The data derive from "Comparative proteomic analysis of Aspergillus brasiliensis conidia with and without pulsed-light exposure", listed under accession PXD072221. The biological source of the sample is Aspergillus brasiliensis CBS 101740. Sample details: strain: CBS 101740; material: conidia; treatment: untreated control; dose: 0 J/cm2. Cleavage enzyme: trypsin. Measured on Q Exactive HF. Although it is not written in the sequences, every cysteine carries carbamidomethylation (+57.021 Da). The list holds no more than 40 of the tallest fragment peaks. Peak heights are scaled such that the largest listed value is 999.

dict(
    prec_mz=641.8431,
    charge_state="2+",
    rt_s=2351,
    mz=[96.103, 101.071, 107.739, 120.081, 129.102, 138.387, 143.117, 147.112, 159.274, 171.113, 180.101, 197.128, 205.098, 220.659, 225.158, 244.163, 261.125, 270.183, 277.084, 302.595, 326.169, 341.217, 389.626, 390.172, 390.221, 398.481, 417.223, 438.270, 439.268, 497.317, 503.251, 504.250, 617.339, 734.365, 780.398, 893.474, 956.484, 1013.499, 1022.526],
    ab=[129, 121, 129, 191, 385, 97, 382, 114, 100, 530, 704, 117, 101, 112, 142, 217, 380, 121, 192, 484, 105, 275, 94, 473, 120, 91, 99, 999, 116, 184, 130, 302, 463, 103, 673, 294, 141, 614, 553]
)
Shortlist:
#1 GLVGGFENAPPPK - near certain, 99%
Mods: none
Molecular formula: C59H91N15O17
Error: -0.1 ppm
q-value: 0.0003
Observed mass: 1281.672 Da
Order not shown by the fragments: G1-L2, G5-A9
Explained peaks: 147.112 y1 | 244.163 y2 | 341.217 y3 | 438.270 y4 | 956.484 y9 | 1013.499 y10 | 171.113 b2 | 270.183 b3 | 129.102 y1-H2O | 143.117 a2 | 120.081 imm F
Apparently also in the isolation window: LM[Oxidation]ELYLSQNR (2+), giving 261.125 b2 | 417.223 y3 | 503.251 b4 | 504.250 y4 | 617.339 y5 | 780.398 y6 | 1022.526 y8